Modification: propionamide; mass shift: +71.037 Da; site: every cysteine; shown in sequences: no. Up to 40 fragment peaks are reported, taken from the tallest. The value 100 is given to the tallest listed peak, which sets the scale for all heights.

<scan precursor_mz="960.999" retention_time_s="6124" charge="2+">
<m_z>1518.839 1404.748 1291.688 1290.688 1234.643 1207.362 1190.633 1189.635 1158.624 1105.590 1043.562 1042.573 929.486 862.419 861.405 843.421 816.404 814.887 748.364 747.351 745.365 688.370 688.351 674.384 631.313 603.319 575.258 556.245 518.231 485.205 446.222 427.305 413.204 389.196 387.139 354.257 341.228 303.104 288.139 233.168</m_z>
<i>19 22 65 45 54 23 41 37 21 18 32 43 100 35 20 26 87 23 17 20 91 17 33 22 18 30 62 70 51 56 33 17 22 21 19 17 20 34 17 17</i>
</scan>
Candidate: ETCLITFLLAGIECPR
Certainty: 0.99
Modifications: only the fixed ones; Chemical formula: C85H141N21O25S2; Calculated monoisotopic mass: 1919.9849 Da; Matched intensity: 59%; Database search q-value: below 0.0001; From protein: Staphylococcal nuclease domain-containing protein 1 (SND1, Q7KZF4); Location: 547-562; Precursor neutral mass: 1919.983 Da; Residues the ladder does not order: E1-L4, C14-R16
Fragment matches: 929.486 [y8], 745.365 [y6], 816.404 [y7], 1291.688 [y11 isotope], 575.258 [y4], 518.231 [b4], 1290.688 [y11], 1042.573 [y9], 1190.633 [y10 isotope], 1189.635 [y10], 446.222 [y3], 688.351 [y5], 603.319 [a5], 1158.624 [b10-H2O], 861.405 [b7-H2O], 387.139 [b3-H2O], 1105.590 [b9], 631.313 [b5], 288.139 [CL internal]

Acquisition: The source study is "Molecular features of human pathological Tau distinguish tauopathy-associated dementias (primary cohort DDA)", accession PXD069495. This one is from Homo sapiens. The protein sample was treated with trypsin for digestion. Tandem mass spectra were obtained on timsTOF Pro.